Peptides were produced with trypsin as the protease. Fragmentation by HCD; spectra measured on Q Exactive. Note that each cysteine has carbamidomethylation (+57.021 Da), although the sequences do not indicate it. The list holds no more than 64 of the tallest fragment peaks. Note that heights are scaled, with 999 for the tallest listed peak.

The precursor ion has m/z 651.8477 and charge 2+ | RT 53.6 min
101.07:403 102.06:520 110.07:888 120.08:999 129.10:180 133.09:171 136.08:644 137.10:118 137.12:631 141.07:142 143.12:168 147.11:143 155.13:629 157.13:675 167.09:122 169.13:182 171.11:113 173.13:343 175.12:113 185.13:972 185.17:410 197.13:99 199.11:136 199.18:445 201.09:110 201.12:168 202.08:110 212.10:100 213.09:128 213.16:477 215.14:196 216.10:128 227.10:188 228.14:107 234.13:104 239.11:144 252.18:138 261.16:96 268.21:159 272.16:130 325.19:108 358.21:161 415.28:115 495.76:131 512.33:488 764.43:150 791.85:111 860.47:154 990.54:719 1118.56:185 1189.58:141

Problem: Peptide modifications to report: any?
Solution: Yes, namely a heavy SILAC label on K11.

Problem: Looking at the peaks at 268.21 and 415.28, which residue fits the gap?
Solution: The residue mass of phenylalanine (F) is 147.07, which matches the gap of 147.07.

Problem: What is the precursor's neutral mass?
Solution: The expression (m/z − 1.00728) × 2 evaluates to 1301.681 Da.

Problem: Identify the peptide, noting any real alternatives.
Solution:
* IAEESNFPFIK(+8.01), probability 99%

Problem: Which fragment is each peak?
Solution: y1 +K(+8.01) (155.13), y2 +I (268.21), y3 +F (415.28), y4 +P (512.33), y7 +SNF (860.47), y9 +EE (1118.56), b2 +IA (185.13), y1-H2O (137.12), a2 (157.13), int(PFI) (358.21), E immonium (102.06), F immonium (120.08)

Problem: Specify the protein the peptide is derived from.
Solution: Vesicle-fusing ATPase (NSF, P46459, Homo sapiens), residues 556 to 566.